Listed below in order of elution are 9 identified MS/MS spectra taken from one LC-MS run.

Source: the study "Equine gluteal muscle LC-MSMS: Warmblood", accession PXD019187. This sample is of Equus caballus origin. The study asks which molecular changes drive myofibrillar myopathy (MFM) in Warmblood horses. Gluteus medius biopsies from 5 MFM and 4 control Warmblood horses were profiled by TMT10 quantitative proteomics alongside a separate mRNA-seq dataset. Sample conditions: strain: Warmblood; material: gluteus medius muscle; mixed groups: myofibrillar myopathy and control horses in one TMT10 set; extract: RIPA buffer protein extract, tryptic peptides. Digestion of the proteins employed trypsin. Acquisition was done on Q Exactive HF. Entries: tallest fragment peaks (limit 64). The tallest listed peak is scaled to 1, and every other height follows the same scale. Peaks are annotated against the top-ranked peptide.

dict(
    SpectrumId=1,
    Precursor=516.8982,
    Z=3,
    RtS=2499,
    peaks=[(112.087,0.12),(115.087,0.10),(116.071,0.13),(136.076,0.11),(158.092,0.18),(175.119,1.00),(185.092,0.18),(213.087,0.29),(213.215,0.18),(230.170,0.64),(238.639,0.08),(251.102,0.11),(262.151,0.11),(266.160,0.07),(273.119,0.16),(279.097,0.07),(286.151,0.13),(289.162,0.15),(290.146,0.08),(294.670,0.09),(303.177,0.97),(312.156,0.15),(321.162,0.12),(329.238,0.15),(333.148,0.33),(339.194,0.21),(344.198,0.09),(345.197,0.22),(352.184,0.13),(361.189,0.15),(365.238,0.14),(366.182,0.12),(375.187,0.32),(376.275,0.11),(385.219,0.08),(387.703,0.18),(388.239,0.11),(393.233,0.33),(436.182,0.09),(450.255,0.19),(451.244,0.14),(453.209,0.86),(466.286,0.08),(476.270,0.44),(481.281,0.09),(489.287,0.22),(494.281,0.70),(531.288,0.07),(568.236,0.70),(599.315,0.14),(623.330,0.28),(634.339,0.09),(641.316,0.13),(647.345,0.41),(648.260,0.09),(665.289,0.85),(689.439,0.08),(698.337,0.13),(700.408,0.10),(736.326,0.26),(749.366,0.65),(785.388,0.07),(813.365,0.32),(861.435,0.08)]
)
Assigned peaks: immonium R-NH3 at 112.087, immonium Y at 136.076, y_1-NH3 at 158.092, y_1 at 175.119, internal PD-CO at 185.092, internal PD at 213.087, intact tag at 230.170, internal DY-CO at 251.102, y_2-NH3 at 273.119, internal DY at 279.097, y_2 at 290.146, y_5²⁺ at 333.148, a_1 at 365.238, b_1 at 393.233, y_3-NH3 at 436.182, y_3 at 453.209, a_2 at 466.286, b_2-H2O at 476.270, b_2 at 494.281, y_4 at 568.236, b_4-CH4SO at 634.339, b_3 at 641.316, y_5-NH3 at 648.260, y_5 at 665.289, b_4 at 698.337, y_6 at 736.326, b_5-CH4SO at 749.366, b_5 at 813.365
Proposed sequence: [+229.1629]-YTM[+15.9949]GDAPDYDR
Assignment confidence: 0.99
PTMs: a TMT 6/10/11-plex tag on the N-terminus and oxidation on M3
Calculated monoisotopic mass: 1547.6765 Da
Mass error: -2.4 ppm
Matched intensity: 60%
Bond coverage: 10 of 10
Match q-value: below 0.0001
Residues the ladder does not order: none

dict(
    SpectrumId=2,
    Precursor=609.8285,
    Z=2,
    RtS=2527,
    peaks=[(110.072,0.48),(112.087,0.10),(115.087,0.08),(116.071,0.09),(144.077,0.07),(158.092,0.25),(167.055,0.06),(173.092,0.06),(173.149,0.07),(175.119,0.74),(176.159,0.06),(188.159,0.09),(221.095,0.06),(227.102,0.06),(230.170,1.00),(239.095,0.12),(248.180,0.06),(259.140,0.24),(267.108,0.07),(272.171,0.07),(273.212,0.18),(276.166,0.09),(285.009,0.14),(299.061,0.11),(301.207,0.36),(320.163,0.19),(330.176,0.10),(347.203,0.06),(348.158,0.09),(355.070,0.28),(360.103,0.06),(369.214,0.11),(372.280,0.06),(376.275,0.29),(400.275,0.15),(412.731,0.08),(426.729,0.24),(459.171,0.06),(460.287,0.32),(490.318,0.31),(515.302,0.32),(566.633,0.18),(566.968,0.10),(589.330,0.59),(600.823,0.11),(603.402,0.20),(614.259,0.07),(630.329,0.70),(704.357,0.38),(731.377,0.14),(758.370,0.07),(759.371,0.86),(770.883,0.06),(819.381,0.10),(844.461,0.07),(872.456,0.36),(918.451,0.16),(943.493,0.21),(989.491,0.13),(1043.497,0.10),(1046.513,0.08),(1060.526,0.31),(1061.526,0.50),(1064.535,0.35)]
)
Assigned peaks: immonium R-NH3 at 112.087, y_1-NH3 at 158.092, internal AT at 173.092, y_1 at 175.119, intact tag at 230.170, y_2-NH3 at 259.140, a_1 at 273.212, y_2 at 276.166, b_1 at 301.207, y_3-NH3 at 330.176, y_3 at 347.203, internal DDE at 360.103, a_2 at 372.280, b_2 at 400.275, internal VDDE at 459.171, y_4 at 460.287, b_3 at 515.302, y_5 at 589.330, prec-H2O²⁺ at 600.823, b_4 at 630.329, y_6 at 704.357, a_5 at 731.377, b_5 at 759.371, y_7 at 819.381, a_6 at 844.461, b_6 at 872.456, y_8 at 918.451, b_7 at 943.493
Proposed sequence: [+229.1629]-AVDDELATR
Assignment confidence: 0.99
PTMs: a TMT 6/10/11-plex tag on the N-terminus
Calculated monoisotopic mass: 1217.6455 Da
Mass error: -2.5 ppm
Matched intensity: 59%
Bond coverage: 8 of 8
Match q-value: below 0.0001
Residues the ladder does not order: none

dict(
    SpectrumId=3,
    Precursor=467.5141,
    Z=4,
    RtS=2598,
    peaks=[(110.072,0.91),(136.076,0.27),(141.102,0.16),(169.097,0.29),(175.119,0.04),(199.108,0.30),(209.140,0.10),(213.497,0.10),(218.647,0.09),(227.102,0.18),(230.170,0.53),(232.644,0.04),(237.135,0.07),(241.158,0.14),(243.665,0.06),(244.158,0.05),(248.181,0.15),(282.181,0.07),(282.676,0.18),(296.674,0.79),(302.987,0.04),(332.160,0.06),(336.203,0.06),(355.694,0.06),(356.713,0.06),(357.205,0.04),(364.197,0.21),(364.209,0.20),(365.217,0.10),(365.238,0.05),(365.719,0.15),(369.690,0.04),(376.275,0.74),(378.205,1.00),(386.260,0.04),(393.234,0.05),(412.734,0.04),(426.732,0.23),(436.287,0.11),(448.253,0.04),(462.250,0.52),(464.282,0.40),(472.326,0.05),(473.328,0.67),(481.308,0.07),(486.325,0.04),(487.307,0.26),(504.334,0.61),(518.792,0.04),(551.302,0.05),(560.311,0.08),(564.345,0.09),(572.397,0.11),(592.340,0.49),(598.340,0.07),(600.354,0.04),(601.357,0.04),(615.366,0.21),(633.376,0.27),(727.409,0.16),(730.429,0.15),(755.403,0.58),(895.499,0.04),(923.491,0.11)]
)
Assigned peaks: immonium H at 110.072, immonium Y at 136.076, internal PA-CO at 141.102, internal PA at 169.097, internal TP at 199.108, internal PE at 227.102, intact tag at 230.170, b_2²⁺ at 232.644, y_2-NH3²⁺ at 244.158, internal PAL at 282.181, b_3²⁺ at 296.674, internal YPA at 332.160, y_4-H2O²⁺ at 356.713, y_4-NH3²⁺ at 357.205, y_4²⁺ at 365.719, b_4-NH3²⁺ at 369.690, y_1 at 376.275, b_4²⁺ at 378.205, b_5²⁺ at 426.732, a_2 at 436.287, b_6²⁺ at 462.250, b_2 at 464.282, y_2-H2O at 486.325, y_2-NH3 at 487.307, y_2 at 504.334, b_7²⁺ at 518.792, b_8-H2O²⁺ at 560.311, a_3 at 564.345, b_3 at 592.340, y_3-H2O at 615.366, y_3 at 633.376, a_4 at 727.409, y_4 at 730.429, b_4 at 755.403, a_6 at 895.499, b_6 at 923.491
Proposed sequence: [+229.1629]-PHQYPALTPEQK[+229.1629]
Assignment confidence: 0.99
PTMs: a TMT 6/10/11-plex tag on the N-terminus and a TMT 6/10/11-plex tag on K12
Calculated monoisotopic mass: 1866.0405 Da
Mass error: -7.1 ppm
Matched intensity: 78%
Bond coverage: 10 of 11
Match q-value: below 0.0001
Protein's organism: Equus caballus
Residues the ladder does not order: P1-H2

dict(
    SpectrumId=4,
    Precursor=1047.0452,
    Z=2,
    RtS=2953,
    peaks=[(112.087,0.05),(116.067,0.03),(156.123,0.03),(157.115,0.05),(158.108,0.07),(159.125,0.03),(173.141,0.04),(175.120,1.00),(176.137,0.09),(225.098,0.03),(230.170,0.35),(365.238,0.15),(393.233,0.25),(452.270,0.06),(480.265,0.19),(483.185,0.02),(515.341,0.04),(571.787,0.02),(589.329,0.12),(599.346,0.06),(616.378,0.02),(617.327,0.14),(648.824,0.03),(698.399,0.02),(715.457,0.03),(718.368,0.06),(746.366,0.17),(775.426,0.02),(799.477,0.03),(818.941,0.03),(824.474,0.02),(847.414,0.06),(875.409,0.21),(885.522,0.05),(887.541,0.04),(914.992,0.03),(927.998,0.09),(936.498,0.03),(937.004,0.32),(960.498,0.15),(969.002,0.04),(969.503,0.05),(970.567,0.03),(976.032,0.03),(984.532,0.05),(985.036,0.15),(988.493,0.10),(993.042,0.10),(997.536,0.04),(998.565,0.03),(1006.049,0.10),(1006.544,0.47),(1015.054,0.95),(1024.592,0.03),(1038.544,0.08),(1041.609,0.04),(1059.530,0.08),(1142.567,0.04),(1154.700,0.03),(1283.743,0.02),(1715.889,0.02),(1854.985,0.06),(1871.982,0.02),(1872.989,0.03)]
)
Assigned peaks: immonium R-NH3 at 112.087, y_1 at 175.120, intact tag at 230.170, a_1 at 365.238, b_1 at 393.233, a_2 at 452.270, b_2 at 480.265, internal SHEE at 483.185, y_4 at 515.341, a_3 at 589.329, b_3 at 617.327, y_6 at 715.457, a_4 at 718.368, b_4 at 746.366, y_7-NH3 at 799.477, a_5 at 847.414, b_5 at 875.409, y_8 at 887.541, a_6 at 960.498, b_6 at 988.493, prec-CH4SO²⁺ at 1015.054, prec-NH3²⁺ at 1038.544, y_10-CH4SO at 1041.609, b_7 at 1059.530, b_8-CH4SO at 1142.567, y_11-CH4SO at 1154.700, y_12-CH4SO at 1283.743, b_15-CH4SO at 1854.985
Proposed sequence: [+229.1629]-YSHEEIAM[+15.9949]ATVTALRR
Assignment confidence: 0.99
PTMs: a TMT 6/10/11-plex tag on the N-terminus and oxidation on M8
Calculated monoisotopic mass: 2092.0938 Da
Mass error: -8.6 ppm
Matched intensity: 66%
Bond coverage: 11 of 15
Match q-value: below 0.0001
Protein's organism: Equus caballus
Residues the ladder does not order: A9-T10, V11-T12, A13-R15

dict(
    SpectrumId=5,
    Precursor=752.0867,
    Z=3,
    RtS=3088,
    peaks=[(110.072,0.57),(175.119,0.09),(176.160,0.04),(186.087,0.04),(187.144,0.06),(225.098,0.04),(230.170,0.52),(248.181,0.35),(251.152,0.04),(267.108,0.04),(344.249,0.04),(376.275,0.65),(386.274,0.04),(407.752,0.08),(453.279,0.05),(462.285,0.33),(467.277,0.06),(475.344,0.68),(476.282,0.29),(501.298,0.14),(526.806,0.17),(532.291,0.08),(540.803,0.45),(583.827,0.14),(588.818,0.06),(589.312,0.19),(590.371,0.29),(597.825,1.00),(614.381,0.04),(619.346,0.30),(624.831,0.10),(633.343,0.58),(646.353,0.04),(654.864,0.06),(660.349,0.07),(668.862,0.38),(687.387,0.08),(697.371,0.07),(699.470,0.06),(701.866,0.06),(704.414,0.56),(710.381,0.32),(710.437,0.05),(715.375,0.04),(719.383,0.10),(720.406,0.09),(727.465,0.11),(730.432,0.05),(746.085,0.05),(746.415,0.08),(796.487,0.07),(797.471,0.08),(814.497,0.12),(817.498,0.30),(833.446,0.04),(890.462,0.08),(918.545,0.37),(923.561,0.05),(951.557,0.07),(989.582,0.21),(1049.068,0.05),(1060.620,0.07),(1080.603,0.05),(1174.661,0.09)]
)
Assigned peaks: immonium H at 110.072, internal NA at 186.087, internal SH at 225.098, intact tag at 230.170, b_2²⁺ at 251.152, internal HE at 267.108, y_1 at 376.275, b_1 at 386.274, b_5²⁺ at 407.752, b_6-H2O²⁺ at 467.277, y_2 at 475.344, b_6²⁺ at 476.282, b_2 at 501.298, b_7-NH3²⁺ at 532.291, b_7²⁺ at 540.803, b_8-H2O²⁺ at 588.818, b_8-NH3²⁺ at 589.312, y_3 at 590.371, b_8²⁺ at 597.825, b_3 at 614.381, b_9-NH3²⁺ at 624.831, b_9²⁺ at 633.343, b_10-NH3²⁺ at 660.349, b_10²⁺ at 668.862, y_4-NH3 at 687.387, a_4 at 699.470, y_4 at 704.414, b_11-H2O²⁺ at 710.381, b_4-NH3 at 710.437, b_11²⁺ at 719.383, b_4 at 727.465, prec-H2O³⁺ at 746.085, prec-NH3³⁺ at 746.415, b_5-H2O at 796.487, b_5-NH3 at 797.471, b_5 at 814.497, y_5 at 817.498, b_14²⁺ at 890.462, y_6 at 918.545, a_6 at 923.561, b_6 at 951.557, y_7 at 989.582, y_8 at 1060.620, b_7 at 1080.603, y_9 at 1174.661
Proposed sequence: [+229.1629]-RDLLSHENAATLNDVK[+229.1629]
Assignment confidence: 0.99
PTMs: a TMT 6/10/11-plex tag on the N-terminus and a TMT 6/10/11-plex tag on K16
Calculated monoisotopic mass: 2253.2483 Da
Mass error: -4.4 ppm
Matched intensity: 82%
Bond coverage: 15 of 15
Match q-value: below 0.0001
Protein's organism: Equus caballus
Residues the ladder does not order: none

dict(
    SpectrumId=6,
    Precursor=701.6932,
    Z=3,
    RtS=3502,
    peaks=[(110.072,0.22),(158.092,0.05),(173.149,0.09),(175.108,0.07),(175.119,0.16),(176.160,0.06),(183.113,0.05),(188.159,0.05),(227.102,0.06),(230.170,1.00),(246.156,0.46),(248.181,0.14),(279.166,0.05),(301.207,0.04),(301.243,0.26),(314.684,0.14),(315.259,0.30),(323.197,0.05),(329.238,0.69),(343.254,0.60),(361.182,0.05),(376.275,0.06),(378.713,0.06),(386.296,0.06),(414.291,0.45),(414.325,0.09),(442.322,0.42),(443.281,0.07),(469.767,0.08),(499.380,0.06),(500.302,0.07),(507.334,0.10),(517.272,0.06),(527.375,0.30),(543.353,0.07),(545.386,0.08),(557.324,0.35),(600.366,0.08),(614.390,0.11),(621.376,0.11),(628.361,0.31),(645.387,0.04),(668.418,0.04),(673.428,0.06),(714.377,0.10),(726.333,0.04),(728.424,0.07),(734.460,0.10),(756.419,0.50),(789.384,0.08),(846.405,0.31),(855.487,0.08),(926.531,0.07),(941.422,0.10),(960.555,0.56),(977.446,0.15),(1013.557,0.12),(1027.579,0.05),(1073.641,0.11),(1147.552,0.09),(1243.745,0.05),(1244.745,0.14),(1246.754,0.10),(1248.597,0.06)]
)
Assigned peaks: y_1-NH3 at 158.092, y_1 at 175.119, intact tag at 230.170, y_2 at 246.156, y_3 at 361.182, b_3 at 443.281, b_4 at 500.302, y_5 at 517.272, b_5 at 557.324, a_6 at 600.366, b_6 at 628.361, a_7 at 728.424, b_7 at 756.419, y_8 at 789.384, y_9 at 846.405, b_8 at 855.487, y_10 at 977.446, b_10 at 1013.557, y_12 at 1147.552, y_13 at 1248.597
Proposed sequence: [+229.1629]-GGVGGAQVTGLMGSGQGVDAR
Assignment confidence: 0.99
PTMs: a TMT 6/10/11-plex tag on the N-terminus
Calculated monoisotopic mass: 2102.0741 Da
Mass error: -7.8 ppm
Matched intensity: 39%
Bond coverage: 15 of 20
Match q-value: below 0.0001
Residues the ladder does not order: G1-V3, S14-Q16, G17-V18

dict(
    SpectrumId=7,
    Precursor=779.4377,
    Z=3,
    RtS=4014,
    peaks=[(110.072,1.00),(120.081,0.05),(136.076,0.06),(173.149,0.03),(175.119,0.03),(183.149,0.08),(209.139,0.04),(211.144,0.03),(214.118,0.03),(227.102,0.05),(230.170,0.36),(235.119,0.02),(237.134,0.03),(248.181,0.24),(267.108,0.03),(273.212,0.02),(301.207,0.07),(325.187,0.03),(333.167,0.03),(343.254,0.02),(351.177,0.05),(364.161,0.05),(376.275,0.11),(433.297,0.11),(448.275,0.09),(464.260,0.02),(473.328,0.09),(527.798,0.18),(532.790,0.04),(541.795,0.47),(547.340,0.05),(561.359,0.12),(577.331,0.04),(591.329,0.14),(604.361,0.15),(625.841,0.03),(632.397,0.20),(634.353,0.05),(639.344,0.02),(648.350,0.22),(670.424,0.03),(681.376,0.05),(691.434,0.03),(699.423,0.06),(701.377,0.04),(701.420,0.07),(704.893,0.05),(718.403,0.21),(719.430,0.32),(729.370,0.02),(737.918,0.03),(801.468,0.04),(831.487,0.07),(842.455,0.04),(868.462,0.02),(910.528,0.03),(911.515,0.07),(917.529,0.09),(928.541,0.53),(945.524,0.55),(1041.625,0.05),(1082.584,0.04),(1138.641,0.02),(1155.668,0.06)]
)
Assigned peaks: immonium H at 110.072, immonium F at 120.081, internal LP-CO at 183.149, internal HV-CO at 209.139, internal LP at 211.144, internal VN at 214.118, internal PE at 227.102, intact tag at 230.170, internal HV at 237.134, internal EH at 267.108, a_1 at 273.212, b_1 at 301.207, internal NLP at 325.187, internal HVN at 351.177, internal PEH at 364.161, y_1 at 376.275, y_2 at 433.297, b_2 at 448.275, internal HVNL at 464.260, b_8-H2O²⁺ at 532.790, b_8²⁺ at 541.795, y_3 at 547.340, b_3 at 561.359, b_9²⁺ at 591.329, y_4 at 604.361, b_4 at 632.397, b_10-H2O²⁺ at 639.344, b_10²⁺ at 648.350, a_5 at 691.434, y_5-NH3 at 701.377, b_5-H2O at 701.420, b_11²⁺ at 704.893, y_5 at 718.403, b_5 at 719.430, y_6 at 831.487, y_7-NH3 at 911.515, a_7 at 917.529, y_7 at 928.541, b_7 at 945.524, y_8 at 1041.625, b_8 at 1082.584, y_9-NH3 at 1138.641, y_9 at 1155.668
Proposed sequence: [+229.1629]-AFLASPEHVNLPINGNGK[+229.1629]
Assignment confidence: 0.99
PTMs: a TMT 6/10/11-plex tag on the N-terminus and a TMT 6/10/11-plex tag on K18
Calculated monoisotopic mass: 2335.3054 Da
Mass error: -6.0 ppm
Matched intensity: 84%
Bond coverage: 16 of 17
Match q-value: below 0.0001
Protein's organism: Equus caballus
Residues the ladder does not order: P6-E7

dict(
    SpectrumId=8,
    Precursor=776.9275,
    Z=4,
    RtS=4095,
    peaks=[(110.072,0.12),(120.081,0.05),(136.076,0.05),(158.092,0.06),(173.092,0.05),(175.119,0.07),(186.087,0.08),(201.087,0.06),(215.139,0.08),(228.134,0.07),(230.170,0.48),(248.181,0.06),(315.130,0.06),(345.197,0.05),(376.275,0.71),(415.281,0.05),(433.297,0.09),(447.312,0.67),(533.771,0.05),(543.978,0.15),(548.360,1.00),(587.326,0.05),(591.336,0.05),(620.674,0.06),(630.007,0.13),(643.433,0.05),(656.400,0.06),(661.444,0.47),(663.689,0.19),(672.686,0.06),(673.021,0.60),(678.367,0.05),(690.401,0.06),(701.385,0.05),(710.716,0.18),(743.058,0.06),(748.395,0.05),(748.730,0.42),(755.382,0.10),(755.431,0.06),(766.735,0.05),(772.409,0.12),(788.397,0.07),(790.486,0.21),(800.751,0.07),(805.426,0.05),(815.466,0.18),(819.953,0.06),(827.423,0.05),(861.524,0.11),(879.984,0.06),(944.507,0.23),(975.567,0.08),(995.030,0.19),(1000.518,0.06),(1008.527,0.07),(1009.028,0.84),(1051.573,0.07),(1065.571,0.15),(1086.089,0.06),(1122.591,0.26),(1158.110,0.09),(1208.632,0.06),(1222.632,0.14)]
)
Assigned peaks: internal NA-CO at 158.092, internal TA at 173.092, internal NA at 186.087, internal AE at 201.087, internal LT at 215.139, internal IN at 228.134, intact tag at 230.170, internal NAE at 315.130, y_1 at 376.275, b_3²⁺ at 415.281, y_2 at 447.312, b_10³⁺ at 543.978, y_3 at 548.360, b_12³⁺ at 630.007, y_4-H2O at 643.433, y_4 at 661.444, b_13³⁺ at 673.021, b_14³⁺ at 710.716, b_15³⁺ at 748.730, b_16³⁺ at 772.409, y_5 at 790.486, b_10²⁺ at 815.466, y_6 at 861.524, b_11²⁺ at 879.984, b_12²⁺ at 944.507, y_7 at 975.567, b_13-NH3²⁺ at 1000.518, b_13²⁺ at 1009.028, b_14²⁺ at 1065.571, b_15²⁺ at 1122.591, b_16²⁺ at 1158.110, b_17²⁺ at 1222.632
Proposed sequence: [+229.1629]-IK[+229.1629]EVTERAEDEEEINAELTAK[+229.1629]
Assignment confidence: 0.99
PTMs: a TMT 6/10/11-plex tag on the N-terminus, a TMT 6/10/11-plex tag on K2 and a TMT 6/10/11-plex tag on K21
Calculated monoisotopic mass: 3103.6857 Da
Mass error: -1.6 ppm
Matched intensity: 78%
Bond coverage: 12 of 20
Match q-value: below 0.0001
Residues the ladder does not order: I1-E3, V4-D10

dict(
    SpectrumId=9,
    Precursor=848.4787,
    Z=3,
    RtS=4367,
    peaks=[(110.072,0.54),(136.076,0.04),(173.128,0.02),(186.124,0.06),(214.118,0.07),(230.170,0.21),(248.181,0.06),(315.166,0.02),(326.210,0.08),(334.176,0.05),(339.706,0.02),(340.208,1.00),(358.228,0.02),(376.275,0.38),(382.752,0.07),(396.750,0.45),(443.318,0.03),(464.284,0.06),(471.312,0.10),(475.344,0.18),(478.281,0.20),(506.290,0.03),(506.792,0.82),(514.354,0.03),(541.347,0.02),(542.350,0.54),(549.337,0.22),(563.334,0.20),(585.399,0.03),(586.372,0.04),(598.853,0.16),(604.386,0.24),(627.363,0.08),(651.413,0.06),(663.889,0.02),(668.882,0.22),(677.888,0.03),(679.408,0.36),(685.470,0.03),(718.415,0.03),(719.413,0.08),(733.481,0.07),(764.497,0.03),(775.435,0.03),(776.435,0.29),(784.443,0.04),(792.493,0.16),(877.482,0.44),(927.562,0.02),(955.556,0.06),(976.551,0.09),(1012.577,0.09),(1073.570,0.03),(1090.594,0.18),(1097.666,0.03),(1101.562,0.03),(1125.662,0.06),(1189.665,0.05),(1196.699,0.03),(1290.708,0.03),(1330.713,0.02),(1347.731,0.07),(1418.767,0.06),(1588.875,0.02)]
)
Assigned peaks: immonium H at 110.072, immonium Y at 136.076, internal VN-CO at 186.124, internal VN at 214.118, intact tag at 230.170, internal TVN at 315.166, internal LYG at 334.176, b_5²⁺ at 340.208, b_2 at 358.228, y_1 at 376.275, b_6²⁺ at 396.750, a_3 at 443.318, b_3 at 471.312, y_2 at 475.344, b_7²⁺ at 478.281, b_8²⁺ at 506.792, a_4 at 514.354, b_4 at 542.350, b_9²⁺ at 563.334, y_3-H2O at 586.372, b_10²⁺ at 598.853, y_3 at 604.386, b_11²⁺ at 627.363, a_5 at 651.413, b_12-H2O²⁺ at 668.882, b_12²⁺ at 677.888, b_5 at 679.408, b_13-H2O²⁺ at 718.415, y_4 at 719.413, a_6 at 764.497, b_14-H2O²⁺ at 775.435, y_5 at 776.435, b_14²⁺ at 784.443, b_6 at 792.493, y_6 at 877.482, a_7 at 927.562, b_7 at 955.556, y_7 at 976.551, b_8 at 1012.577, y_8-NH3 at 1073.570, y_8 at 1090.594, a_9 at 1097.666, b_9 at 1125.662, y_9 at 1189.665, b_10 at 1196.699, y_10 at 1290.708, y_11-NH3 at 1330.713, y_11 at 1347.731, y_12 at 1418.767, y_14 at 1588.875
Proposed sequence: [+229.1629]-AGLAHLYGIAGTVNVTGDEVK[+229.1629]
Assignment confidence: 0.99
PTMs: a TMT 6/10/11-plex tag on the N-terminus and a TMT 6/10/11-plex tag on K21
Calculated monoisotopic mass: 2542.4161 Da
Mass error: -0.7 ppm
Matched intensity: 91%
Bond coverage: 19 of 20
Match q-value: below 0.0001
Residues the ladder does not order: A1-G2